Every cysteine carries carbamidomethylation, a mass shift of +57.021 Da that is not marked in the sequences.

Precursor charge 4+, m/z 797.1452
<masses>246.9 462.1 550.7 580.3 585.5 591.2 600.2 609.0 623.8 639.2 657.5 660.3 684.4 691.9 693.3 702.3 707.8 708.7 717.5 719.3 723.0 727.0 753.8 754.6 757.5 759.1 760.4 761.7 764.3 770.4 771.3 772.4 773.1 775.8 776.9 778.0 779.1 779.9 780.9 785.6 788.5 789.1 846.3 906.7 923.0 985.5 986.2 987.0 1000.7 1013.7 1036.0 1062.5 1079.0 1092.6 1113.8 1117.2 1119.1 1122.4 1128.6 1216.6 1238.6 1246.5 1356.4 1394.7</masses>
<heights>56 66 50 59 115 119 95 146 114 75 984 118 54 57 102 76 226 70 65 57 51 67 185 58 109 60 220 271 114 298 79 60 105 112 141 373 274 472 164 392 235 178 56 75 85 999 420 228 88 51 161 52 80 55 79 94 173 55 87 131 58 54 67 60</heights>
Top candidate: KALDIGEDTSSVPGQGQTADVNPNDSTVNKK (90%)
Modified residues: none
Calculated monoisotopic mass: 3184.5484 Da
Precursor error: +1.0 ppm
Matched intensity: 33%
Backbone bonds with an ion: 6 of 30
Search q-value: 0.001
Protein: Uncharacterized protein (KP509_34G030300, A0A8T2QK03)
Taxon: Ceratopteris richardii
Measured neutral mass: 3184.552 Da
Residues whose order the peaks leave open: K1-T9, S11-V12, P13-G16, Q17-D20, V21-N22, P23-K31
Fragment annotation: 985.5 y19²⁺, 1079.0 y21²⁺, 1122.4 y22²⁺, 1216.6 b12, 609.0 b12²⁺, 778.0 b16²⁺, 986.2 b20²⁺, 1092.6 b22²⁺, 580.3 b6-H2O, 657.5 b13²⁺ or y19³⁺

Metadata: Species: Ceratopteris richardii. Sample details: run type: fraction series; material: frond extract; extract: native extract, size exclusion chromatography. Peptides were generated by digestion with trypsin. The spectra were recorded on Orbitrap Fusion. Fragment tolerance: 0.5 m/z.